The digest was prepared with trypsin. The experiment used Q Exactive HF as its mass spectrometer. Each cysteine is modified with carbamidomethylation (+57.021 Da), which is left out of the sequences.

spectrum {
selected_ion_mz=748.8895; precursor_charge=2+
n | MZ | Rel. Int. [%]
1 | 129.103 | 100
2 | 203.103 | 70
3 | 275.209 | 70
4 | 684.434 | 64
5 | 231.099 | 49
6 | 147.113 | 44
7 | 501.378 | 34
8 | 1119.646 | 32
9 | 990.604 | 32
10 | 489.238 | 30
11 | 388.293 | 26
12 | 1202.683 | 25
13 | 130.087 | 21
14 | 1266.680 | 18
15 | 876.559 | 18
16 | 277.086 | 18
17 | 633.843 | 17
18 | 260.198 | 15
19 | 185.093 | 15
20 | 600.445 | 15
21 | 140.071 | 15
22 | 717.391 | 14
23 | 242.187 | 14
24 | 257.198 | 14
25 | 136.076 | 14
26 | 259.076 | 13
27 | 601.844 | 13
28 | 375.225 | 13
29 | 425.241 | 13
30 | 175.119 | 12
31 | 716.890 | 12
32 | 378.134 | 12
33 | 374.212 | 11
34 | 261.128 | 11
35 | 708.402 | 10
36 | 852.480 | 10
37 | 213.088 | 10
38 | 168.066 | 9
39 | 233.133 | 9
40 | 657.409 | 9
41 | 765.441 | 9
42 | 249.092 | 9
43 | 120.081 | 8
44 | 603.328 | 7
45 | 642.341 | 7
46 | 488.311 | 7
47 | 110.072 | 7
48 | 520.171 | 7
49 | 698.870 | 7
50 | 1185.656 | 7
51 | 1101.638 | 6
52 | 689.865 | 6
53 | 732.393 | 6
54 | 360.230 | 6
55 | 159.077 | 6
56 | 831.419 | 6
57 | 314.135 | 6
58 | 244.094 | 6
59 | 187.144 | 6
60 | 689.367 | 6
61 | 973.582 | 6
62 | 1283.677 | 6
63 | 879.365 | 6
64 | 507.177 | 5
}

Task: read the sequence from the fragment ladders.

The 2+ precursor ion, m/z 748.8895, has neutral mass 1495.764 Da.

y ladder, read from the C-terminal end, beginning with water plus a proton (19.018):
y1 147.113: +128.095 = K
y2 275.209: +128.096 = K
y3 388.293: +113.084 = L/I
y4 501.378: +113.085 = L/I
y5 600.445: +99.067 = V
y7 876.559: +276.114 = a gap that could be E + F
y8 990.604: +114.045 = N
y9 1119.646: +129.042 = E
y10 1266.680: +147.034 = M(+15.99)
How far from the last y ion to MH+? 230.09 = a gap that could be E + T, or M + V

b ladder (N-terminus first), start = proton (1.007):
b2 231.099: +230.092 = a gap that could be E + T, or M + V
b3 378.134: +147.035 = M(+15.99)
b4 507.177: +129.043 = E

Result: [230.092 Da]M[Oxidation]EN[276.114 Da]VLLKK, incomplete where a mass is shown. I and L are not distinguished.

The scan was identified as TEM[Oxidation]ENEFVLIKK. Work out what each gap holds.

TE weighs 230.090, for the gap of 230.092.
EF weighs 276.111, for the gap of 276.114.
The whole peptide comes to 1495.759 Da, against 1495.764 measured.

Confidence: 0.99
Ion assignments: y1 at 147.113 | y2 at 275.209 | y3 at 388.293 | y4 at 501.378 | y5 at 600.445 | y7 at 876.559 | y8 at 990.604 | y9 at 1119.646 | y10 at 1266.680 | y10(2+) at 633.843 | b2 at 231.099 | b3 at 378.134 | b4 at 507.177 | y1-H2O at 129.103 | y1-NH3 at 130.087 | y2-H2O at 257.198 | y8-NH3 at 973.582 | y9-H2O at 1101.638 | y10-CH4SO at 1202.683 | y10-CH4SO(2+) at 601.844 | y11-H2O(2+) at 689.367 | b2-H2O at 213.088 | b3-CH4SO at 314.135 | a2 at 203.103 | p-CH4SO(2+) at 716.890 | internal-IK at 242.187 | internal-EN at 244.094 | internal-EM[Oxidation]-CO at 249.092 | internal-EM[Oxidation]-H2O at 259.076 | internal-EM[Oxidation] at 277.086 | internal-FVL at 360.230 | internal-EM[Oxidation]EN at 520.171 | F immonium at 120.081 | y11-H2O(2+) M+1 at 689.865 | p-CH4SO(2+) M+1 at 717.391